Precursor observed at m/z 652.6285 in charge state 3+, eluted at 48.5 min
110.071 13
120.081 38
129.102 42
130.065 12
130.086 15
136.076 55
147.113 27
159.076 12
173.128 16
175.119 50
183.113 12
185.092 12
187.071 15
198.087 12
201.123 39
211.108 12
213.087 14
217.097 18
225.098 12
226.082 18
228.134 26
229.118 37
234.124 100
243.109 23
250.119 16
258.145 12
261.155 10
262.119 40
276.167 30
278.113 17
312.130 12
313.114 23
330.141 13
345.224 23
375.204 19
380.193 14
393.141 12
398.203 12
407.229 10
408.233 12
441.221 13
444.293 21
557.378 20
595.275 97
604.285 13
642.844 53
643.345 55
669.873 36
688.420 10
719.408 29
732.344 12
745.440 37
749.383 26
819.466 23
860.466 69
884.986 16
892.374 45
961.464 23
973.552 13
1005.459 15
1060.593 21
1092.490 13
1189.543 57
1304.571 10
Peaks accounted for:
m/z 175.119: y1 +R
m/z 441.221: y3 +HE
m/z 604.285: y4 +Y
m/z 732.344: y5 +Q
m/z 892.374: y6 +C[Carbamidomethyl]
m/z 1005.459: y7 +I
m/z 1092.490: y8 +S
m/z 1189.543: y9 +P
m/z 595.275: y9++
m/z 1304.571: y10 +D
m/z 262.119: b2 +NF
m/z 375.204: b3 +I
m/z 234.124: a2
m/z 393.141: int(NYD)
m/z 110.071: immonium H
m/z 120.081: immonium F
m/z 136.076: immonium Y
Match: NFINYDPSIC[Carbamidomethyl]QYHER (firm, 99%)
Mods: carbamidomethylation on C10
Theoretical neutral mass: 1954.8632 Da
Precursor error: +0.2 ppm
Share of listed intensity explained: 37%
Cleavages seen: 11 of 14
Protein match: Polyferredoxin (SMUL_2904, A0AA86E0M7)
Location: 194-208
Protein's organism: Sulfurospirillum multivorans
Observed mass: 1954.864 Da
Residues whose order the peaks leave open: N1-F2, N4-Y5, H13-E14
Another precursor seems to contribute: QNSLNGMIVAVR, charge 2, m/z 651.35; its peaks: b2 243.109, b3 330.141, y3 345.224, y4 444.293, y5 557.378, y6 688.420, y7 745.440

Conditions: Organisms in this study: Sulfurospirillum multivorans and Sulfurospirillum cavolei NBRC 109482. Sample details: material: cells; extract: crude extract, short SDS gel cleanup. Digestion enzyme: trypsin. Acquisition details: instrument Orbitrap Fusion, fragmentation HCD.